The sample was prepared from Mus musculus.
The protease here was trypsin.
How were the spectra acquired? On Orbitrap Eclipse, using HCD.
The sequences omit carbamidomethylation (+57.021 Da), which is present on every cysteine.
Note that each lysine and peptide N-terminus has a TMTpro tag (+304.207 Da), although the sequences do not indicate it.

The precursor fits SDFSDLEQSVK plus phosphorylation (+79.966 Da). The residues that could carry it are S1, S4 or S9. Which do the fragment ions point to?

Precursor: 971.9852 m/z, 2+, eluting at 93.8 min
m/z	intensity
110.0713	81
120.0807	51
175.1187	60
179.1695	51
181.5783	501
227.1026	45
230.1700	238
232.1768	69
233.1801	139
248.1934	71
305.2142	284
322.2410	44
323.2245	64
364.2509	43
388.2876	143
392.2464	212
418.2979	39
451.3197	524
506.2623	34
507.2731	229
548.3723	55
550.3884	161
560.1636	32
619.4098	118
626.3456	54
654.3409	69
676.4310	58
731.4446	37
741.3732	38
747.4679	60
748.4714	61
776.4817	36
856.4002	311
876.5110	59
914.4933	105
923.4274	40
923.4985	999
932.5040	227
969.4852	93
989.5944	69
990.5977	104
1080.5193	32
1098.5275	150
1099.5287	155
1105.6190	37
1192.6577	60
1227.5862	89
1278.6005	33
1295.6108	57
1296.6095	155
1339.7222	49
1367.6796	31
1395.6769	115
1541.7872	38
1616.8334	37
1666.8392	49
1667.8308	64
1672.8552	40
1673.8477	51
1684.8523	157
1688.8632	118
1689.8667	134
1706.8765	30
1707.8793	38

Supporting ion data: b5 at 856.4002, b6 at 969.4852 and b7 at 1098.5275. Fit: S9, not S4. Putting the modification on S9 matches b1 at 392.2464, b2 at 507.2731 and b5 at 856.4002; putting it on S1 does not. The modified residue is S9: SDFSDLEQS(ph)VK.

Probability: 99%
Assigned peaks: 451.3197 (y1) | 856.4002 (b5) | 305.2142 (whole tag) | 507.2731 (b2) | 392.2464 (b1) | 550.3884 (y2) | 1099.5287 (b7 isotope) | 1098.5275 (b7) | 619.4098 (y3-H3PO4) | 969.4852 (b6) | 654.3409 (b3) | 989.5944 (y6-H3PO4) | 747.4679 (y4-H3PO4) | 876.5110 (y5-H3PO4) | 1295.6108 (b9-H3PO4) | 626.3456 (a3) | 120.0807 (imm(F)) | 364.2509 (a1) | 741.3732 (b4) | 1080.5193 (b7-H2O)